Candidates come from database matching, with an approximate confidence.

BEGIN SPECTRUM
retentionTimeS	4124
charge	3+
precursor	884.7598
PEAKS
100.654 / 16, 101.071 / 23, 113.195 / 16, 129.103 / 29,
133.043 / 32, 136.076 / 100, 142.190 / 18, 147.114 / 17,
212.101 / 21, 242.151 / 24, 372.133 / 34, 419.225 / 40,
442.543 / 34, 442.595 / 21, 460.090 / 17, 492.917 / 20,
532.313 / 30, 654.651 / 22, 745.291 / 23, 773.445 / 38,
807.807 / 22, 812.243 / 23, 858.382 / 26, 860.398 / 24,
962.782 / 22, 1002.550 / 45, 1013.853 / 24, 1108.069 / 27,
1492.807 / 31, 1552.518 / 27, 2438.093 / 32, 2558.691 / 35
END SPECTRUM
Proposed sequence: C[+57.0215]PNMEILYC[+57.0215]AGNNITQLQLSANK (good)
Calculated mass: 2651.2506 Da
Mass error: +2.6 ppm
From protein: Uncharacterized protein (HMPREF9195_01905, A0AA87TEF7)
Protein positions: 116-138
Precursor neutral mass: 2651.258 Da
Matched peaks: y1 147.114 | y4 419.225 | y5 532.313 | y7 773.445 | y9 1002.550 | b3 372.133 | b6 745.291 | b7 858.382 | y1-H2O 129.103 | a1 133.043 | int(PN) 212.101 | int(QL) 242.151 | immonium Q 101.071 | immonium Y 136.076

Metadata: Sample details: material: cell pellet. The digest was prepared with trypsin. The peptides were measured on Q Exactive.